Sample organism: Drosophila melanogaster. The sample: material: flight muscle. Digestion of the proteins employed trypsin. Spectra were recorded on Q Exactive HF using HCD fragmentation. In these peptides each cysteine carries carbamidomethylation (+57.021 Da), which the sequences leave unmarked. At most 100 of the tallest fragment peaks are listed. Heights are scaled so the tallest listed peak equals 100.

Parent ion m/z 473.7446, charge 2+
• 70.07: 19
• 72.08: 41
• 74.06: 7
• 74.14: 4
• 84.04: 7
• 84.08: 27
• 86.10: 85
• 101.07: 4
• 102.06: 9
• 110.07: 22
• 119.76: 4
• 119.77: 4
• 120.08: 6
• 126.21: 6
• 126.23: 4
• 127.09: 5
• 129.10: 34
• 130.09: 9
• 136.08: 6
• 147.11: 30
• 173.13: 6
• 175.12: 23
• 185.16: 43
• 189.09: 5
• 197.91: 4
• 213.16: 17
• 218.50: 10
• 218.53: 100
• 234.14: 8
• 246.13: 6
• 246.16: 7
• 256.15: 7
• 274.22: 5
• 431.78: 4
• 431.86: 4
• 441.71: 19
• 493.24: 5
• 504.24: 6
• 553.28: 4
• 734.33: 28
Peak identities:
| m/z | ion |
|---|---|
| 175.12 | y1 +R |
| 246.16 | y2 +A |
| 504.24 | y4 +EE |
| 734.33 | y6 +TE |
| 213.16 | b2 +VL |
| 185.16 | a2 |
| 72.08 | immonium V |
| 74.06 | immonium T |
| 84.04 | immonium E-H2O |
| 86.10 | immonium L/I |
| 102.06 | immonium E |
Hits:
1) VLTEEEAR - probable
Elemental formula: C39H67N11O16 | Monoisotopic mass: 945.4767 Da | Intensity explained: 42% | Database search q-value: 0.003 | Organism: Drosophila melanogaster